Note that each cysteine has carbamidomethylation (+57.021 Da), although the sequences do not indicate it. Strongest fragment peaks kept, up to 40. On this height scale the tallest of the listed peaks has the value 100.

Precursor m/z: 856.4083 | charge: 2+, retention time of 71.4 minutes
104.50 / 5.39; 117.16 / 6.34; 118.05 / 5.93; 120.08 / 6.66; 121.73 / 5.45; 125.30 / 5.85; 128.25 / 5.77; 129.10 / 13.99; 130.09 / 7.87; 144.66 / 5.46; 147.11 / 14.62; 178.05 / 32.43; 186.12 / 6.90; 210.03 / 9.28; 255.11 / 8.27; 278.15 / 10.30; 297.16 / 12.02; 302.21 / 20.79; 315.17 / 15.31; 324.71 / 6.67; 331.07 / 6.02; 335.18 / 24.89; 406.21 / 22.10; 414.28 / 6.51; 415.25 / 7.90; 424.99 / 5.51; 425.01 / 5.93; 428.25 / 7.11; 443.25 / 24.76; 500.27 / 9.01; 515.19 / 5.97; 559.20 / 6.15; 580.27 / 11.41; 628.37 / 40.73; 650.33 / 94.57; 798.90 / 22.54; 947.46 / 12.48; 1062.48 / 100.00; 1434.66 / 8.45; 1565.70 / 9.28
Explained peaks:
1062.48 → b(9)
650.33 → y(6)
335.18 → y(3)
798.90 → y(14) 2+
406.21 → y(4)
147.11 → y(1)
129.10 → y(1)-H2O
947.46 → b(8)
580.27 → b(10) 2+
278.15 → y(2)
1565.70 → b(14)
1434.66 → b(13)
255.11 → b(2)-NH3
130.09 → y(1)-NH3
120.08 → F immonium
Peptide call: DRPQSSIYDPFAGMK
Assignment confidence: 99%
Modifications: none; Molecular formula: C75H114N20O24S; Calculated monoisotopic mass: 1710.8036 Da; Error: -0.9 ppm; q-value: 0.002; From protein: Phosphoinositide 3-kinase adapter protein 1 (PIK3AP1, Q6ZUJ8); Location: 587-601; Neutral mass: 1710.802 Da; Residues the ladder does not order: R2-Y8

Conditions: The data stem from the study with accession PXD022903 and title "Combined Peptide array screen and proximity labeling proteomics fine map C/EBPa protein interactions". The origin of the sample is Homo sapiens. Sample details: strain: NB4; material: cells; genotype: BirA* ligase only (control); extract: neutravidin pulldown of biotinylated proteins; method: BioID, label-free DDA, Q Exactive HF-X. Digest: trypsin. The fragmentation method was HCD.